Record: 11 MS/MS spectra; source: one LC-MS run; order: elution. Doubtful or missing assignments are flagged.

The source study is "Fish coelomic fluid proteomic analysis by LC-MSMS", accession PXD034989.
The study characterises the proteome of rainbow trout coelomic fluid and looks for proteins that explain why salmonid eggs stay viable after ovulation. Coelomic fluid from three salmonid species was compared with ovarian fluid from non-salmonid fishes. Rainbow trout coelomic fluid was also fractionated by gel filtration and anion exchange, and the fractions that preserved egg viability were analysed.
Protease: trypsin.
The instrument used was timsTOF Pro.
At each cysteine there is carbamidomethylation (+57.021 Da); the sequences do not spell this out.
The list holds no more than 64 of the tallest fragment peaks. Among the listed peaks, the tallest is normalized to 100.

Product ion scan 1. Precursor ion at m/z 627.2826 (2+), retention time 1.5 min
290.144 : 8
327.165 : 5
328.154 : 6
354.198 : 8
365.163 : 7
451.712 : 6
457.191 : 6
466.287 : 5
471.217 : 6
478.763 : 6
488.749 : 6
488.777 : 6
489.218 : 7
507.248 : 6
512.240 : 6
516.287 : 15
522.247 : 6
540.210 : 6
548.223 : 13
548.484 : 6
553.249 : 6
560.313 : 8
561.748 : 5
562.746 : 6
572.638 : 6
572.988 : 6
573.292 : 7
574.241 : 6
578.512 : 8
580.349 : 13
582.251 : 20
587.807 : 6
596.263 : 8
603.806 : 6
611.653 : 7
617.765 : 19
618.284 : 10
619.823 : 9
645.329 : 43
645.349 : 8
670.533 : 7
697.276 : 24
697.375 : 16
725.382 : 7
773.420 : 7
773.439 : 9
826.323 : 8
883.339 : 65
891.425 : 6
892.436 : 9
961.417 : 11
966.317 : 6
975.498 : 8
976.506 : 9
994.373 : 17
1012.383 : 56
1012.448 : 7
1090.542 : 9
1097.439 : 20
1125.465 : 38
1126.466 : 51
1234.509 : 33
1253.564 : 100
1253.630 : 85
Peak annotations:
1253.564: prec
883.339: y7
1012.383: y8
1126.466: y9 M+1
1125.465: y9
697.276: y5
582.251: y4
994.373: y8-H2O
618.284: prec-H2O++
354.198: b3-NH3
826.323: y6
290.144: y2
Candidates, best first:
  KLEGEDEYDR (confidence 0.99)
Precursor error: -5.2 ppm | Order taken from the database: E7-Y8, D9-R10

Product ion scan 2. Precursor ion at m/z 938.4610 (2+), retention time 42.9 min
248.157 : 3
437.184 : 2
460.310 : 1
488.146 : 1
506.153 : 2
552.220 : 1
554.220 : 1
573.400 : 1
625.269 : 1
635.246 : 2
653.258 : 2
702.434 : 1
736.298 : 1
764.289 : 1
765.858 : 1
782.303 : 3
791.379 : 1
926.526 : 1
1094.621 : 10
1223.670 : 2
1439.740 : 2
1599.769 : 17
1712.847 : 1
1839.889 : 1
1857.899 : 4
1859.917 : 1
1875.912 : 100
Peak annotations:
1875.912: prec
1599.769: y14
1094.621: y10
782.303: b6
248.157: y2
653.258: b5
437.184: b3
506.153: internal CDTE
635.246: b5-H2O
1223.670: y11
1439.740: y13
926.526: y8
1712.847: y15
764.289: b6-H2O
552.220: b4
573.400: y5
791.379: y14-H2O++
460.310: y4
702.434: y6
Candidates, best first:
  YICDTEPASHEILVTK (confidence 0.99)
Precursor error: -0.5 ppm | Order taken from the database: P7-A8, S9-H10, L13-V14, T15-K16

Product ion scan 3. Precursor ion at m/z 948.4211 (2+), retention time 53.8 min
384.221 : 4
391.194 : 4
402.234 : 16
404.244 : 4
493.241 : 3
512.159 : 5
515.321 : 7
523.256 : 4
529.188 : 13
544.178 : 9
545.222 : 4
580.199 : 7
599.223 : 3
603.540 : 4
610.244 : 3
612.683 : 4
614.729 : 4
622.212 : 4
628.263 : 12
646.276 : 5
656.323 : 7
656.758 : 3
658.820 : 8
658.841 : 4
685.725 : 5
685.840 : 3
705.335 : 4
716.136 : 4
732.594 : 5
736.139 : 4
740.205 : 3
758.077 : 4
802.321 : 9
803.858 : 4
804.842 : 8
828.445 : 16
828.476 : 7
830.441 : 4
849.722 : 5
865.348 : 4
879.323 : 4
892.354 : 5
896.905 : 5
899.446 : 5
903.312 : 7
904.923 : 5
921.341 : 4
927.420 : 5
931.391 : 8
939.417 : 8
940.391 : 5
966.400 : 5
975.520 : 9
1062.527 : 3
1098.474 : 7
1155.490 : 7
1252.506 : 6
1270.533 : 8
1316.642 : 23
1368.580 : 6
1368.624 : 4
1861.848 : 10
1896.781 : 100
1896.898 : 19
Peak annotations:
1316.642: y12
402.234: y4
828.445: y8
975.520: y9
658.820: y12++
939.417: prec-H2O++
903.312: b9-H2O
580.199: b6
515.321: y5
921.341: b9
384.221: y4-H2O
Candidates, best first:
  SCGSSTPDEFPTDLPGTK (confidence 0.45)
  SCGSSTPDEFPTDIPGTK (confidence 0.45)
Looks chimeric with: NPDSDVNGPWCYTTDR (2+), giving y3 391.194, b5 529.188, y8 1098.474, y9 1155.490

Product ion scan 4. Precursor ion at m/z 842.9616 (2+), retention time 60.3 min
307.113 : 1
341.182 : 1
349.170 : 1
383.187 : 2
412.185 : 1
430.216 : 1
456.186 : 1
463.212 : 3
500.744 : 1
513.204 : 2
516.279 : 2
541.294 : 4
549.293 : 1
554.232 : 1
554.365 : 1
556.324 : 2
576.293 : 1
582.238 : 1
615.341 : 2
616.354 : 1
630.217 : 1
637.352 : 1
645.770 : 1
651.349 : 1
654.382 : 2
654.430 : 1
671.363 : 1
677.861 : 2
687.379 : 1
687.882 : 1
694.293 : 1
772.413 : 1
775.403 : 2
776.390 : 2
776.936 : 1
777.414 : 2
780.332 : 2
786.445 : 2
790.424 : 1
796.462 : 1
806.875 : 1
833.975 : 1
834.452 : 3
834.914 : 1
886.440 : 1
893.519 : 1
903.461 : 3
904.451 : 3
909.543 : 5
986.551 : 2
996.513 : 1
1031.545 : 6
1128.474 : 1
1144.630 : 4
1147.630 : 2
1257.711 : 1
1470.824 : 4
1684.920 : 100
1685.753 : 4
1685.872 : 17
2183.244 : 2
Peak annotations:
1684.920: prec
1031.545: y9
1470.824: y13
1144.630: y10
541.294: b5
903.461: y8
463.212: y4
834.452: prec-NH3++
775.403: y7
654.382: b6
677.861: y12-NH3++
516.279: y9++
893.519: b8-NH3
576.293: y5
776.936: y14-NH3++
349.170: y3
637.352: b6-NH3
1257.711: y11
886.440: y8-NH3
Candidates, best first:
  DVVNILKQAQLNSDK (confidence 0.99)
Precursor error: -4.1 ppm | Order taken from the database: D1-V2, V3-N4, A9-Q10, S13-K15

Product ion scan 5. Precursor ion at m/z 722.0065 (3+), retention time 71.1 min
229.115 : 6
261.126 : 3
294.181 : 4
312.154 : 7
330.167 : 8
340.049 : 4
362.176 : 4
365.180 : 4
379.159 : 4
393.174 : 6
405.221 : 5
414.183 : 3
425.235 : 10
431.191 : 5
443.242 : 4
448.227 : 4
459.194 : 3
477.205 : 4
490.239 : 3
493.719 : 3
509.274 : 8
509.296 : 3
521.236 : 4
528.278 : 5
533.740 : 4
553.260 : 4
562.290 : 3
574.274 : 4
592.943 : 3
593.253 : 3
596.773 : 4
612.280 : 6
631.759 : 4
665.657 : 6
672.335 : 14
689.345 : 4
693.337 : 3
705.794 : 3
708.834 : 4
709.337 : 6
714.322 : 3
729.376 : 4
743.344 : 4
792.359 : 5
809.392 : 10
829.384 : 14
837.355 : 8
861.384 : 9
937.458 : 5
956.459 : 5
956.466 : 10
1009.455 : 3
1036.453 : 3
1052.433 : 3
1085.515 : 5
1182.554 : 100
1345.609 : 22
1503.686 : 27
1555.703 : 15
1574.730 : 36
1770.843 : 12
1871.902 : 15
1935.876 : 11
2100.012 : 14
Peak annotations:
1182.554: y9
1574.730: y13
1503.686: y12
1345.609: y10
1871.902: y16-CH4SO
672.335: y5
829.384: y14-CH4SO++
1770.843: y15-CH4SO
1935.876: y16
809.392: y6
425.235: b4-H2O
861.384: y14++
509.274: y4
330.167: b3
312.154: b3-H2O
229.115: b2
393.174: internal ASAY
709.337: y11++ M+1
1085.515: y8
792.359: y6-NH3
956.459: y7
743.344: y12-H2O++
362.176: internal TLM(ox)
294.181: y2
708.834: y11++
379.159: internal YQS
443.242: b4
1009.455: b17++
261.126: internal LM(ox)
Candidates, best first:
  DITLM(ox)ASAYPEFHYQSFK (confidence 0.99)
Precursor error: -0.3 ppm | Order taken from the database: D1-I2, Q15-S16

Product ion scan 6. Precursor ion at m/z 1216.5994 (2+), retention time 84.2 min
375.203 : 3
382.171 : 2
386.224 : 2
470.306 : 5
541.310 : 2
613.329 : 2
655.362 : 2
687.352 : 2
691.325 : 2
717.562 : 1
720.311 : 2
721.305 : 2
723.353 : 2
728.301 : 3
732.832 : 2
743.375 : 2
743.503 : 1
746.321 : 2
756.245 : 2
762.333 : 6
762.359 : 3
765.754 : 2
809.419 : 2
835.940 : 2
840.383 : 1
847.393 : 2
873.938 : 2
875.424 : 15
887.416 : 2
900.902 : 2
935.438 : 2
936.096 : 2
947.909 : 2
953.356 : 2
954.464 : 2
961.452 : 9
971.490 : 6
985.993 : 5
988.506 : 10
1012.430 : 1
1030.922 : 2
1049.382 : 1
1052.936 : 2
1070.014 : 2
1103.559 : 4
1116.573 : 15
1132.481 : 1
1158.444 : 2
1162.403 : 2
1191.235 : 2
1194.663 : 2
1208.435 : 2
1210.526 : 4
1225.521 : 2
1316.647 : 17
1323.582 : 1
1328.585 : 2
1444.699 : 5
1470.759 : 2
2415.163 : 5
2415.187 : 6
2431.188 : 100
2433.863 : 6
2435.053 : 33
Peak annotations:
1316.647: y13
875.424: b8
1116.573: b10
988.506: b9
762.333: b7
971.490: b9-NH3
470.306: y4
1444.699: y14
835.940: y16++
687.352: y6
1470.759: b14
Candidates, best first:
  DLFSNGQLIQPSGLSMGGCPVVR (confidence 0.90)
Precursor error: -6.0 ppm | Order taken from the database: D1-Q7, P11-L14, S15-G17, G18-C19, P20-R23

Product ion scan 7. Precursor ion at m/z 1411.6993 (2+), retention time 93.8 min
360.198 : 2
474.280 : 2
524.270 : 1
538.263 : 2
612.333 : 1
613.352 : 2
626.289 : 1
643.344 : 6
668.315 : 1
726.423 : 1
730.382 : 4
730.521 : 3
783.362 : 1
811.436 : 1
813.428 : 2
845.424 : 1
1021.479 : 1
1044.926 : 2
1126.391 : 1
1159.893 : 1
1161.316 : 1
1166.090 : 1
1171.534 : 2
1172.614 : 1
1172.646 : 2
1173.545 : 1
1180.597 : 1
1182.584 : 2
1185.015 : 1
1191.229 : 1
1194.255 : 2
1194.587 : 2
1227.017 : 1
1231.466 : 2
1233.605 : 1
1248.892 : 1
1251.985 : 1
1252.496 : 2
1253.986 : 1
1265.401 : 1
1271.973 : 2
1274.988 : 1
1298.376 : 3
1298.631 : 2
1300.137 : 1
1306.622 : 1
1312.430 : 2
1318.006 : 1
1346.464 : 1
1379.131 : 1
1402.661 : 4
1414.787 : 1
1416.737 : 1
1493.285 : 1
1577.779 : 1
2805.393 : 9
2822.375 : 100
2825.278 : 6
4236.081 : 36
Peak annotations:
2822.375: prec
643.344: y6
730.382: y7
1171.534: y10
360.198: y3
1233.605: y22++
612.333: b6
524.270: b5-NH3
Candidates, best first:
  VEQIAAIAQELNELEYYDSPSVNAR (confidence 0.90)
Precursor error: +2.5 ppm | Order taken from the database: V1-Q3, I4-A6, I7-E15, Y16-D18, P20-V22, N23-R25

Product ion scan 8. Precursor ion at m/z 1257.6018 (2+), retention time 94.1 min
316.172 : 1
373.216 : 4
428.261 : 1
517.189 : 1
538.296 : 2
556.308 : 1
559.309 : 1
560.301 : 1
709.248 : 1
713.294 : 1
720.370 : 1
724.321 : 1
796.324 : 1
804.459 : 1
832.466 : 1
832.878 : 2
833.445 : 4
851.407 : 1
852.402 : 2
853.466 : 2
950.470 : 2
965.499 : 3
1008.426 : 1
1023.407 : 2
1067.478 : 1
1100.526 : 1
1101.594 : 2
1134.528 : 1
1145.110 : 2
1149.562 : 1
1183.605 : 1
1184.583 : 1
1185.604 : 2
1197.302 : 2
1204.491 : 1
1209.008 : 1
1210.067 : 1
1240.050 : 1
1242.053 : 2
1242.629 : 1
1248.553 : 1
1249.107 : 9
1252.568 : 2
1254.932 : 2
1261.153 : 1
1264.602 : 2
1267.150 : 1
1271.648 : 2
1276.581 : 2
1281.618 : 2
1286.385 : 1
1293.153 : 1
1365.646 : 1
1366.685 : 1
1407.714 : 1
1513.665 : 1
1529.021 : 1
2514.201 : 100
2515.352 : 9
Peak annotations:
2514.201: prec
1249.107: prec-NH3++
373.216: y3
832.878: y13-H2O++
950.470: y7
538.296: b6-H2O
851.407: y6
804.459: a8
1365.646: y10
1149.562: b11
556.308: b6
559.309: y4
832.466: b8
1100.526: y17++
Candidates, best first:
  LGGSLQYIMGEQTWVEYWPTR (confidence 0.90)
Precursor error: -6.3 ppm | Order taken from the database: L1-S4, L5-Q6, Y7-I8, M9-E11, Q12-W14, E16-Y17, P19-R21

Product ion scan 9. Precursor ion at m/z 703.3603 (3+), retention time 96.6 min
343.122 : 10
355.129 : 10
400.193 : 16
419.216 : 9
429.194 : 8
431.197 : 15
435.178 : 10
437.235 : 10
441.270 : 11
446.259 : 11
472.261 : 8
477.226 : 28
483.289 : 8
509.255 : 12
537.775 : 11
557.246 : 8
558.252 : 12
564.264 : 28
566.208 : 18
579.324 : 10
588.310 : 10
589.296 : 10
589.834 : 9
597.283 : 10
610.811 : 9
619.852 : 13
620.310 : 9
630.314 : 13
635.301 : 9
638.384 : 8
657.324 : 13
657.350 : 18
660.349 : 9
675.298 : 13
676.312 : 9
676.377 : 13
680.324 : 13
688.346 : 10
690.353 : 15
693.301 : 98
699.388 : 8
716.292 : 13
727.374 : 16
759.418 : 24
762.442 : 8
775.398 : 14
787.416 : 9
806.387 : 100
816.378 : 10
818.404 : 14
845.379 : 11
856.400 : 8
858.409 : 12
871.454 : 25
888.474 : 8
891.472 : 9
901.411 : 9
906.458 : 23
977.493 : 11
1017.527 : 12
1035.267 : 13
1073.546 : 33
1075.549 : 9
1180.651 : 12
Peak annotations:
806.387: y8
693.301: y7
1073.546: y11
564.264: y6
477.226: y5
759.418: a7
675.298: y7-H2O
1017.527: b9-H2O
688.346: b6
787.416: b7
610.811: y12++
660.349: a6
888.474: b8
557.246: b5-H2O
Candidates, best first:
  SGPWFLVTFPAVIESGSDAK (confidence 0.90)
Precursor error: -1.7 ppm | Order taken from the database: S1-L6, P10-V12, G16-K20

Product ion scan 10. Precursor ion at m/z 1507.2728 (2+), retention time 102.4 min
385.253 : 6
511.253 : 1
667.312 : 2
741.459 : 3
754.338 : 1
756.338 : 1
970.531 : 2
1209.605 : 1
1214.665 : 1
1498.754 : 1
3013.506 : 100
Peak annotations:
3013.506: prec
385.253: y3
741.459: y7
667.312: b5
970.531: y9
754.338: b6
1498.754: prec-NH3++
1214.665: y11
Candidates, best first:
  FDIYQSPLMIGAAASAYMINDAATILPR (confidence 0.60)

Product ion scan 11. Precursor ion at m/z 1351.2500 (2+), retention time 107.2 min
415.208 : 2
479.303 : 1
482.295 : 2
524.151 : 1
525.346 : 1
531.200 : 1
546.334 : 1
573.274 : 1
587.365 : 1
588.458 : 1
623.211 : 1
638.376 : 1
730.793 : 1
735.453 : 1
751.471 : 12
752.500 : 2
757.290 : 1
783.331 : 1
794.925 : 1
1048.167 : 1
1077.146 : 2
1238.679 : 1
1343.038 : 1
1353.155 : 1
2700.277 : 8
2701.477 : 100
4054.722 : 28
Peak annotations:
2701.477: prec
751.471: b8
546.334: y5
Candidates, best first:
  ILPTAVGVPM(ox)ELSLYTAAVAAASVNVK (confidence 0.60)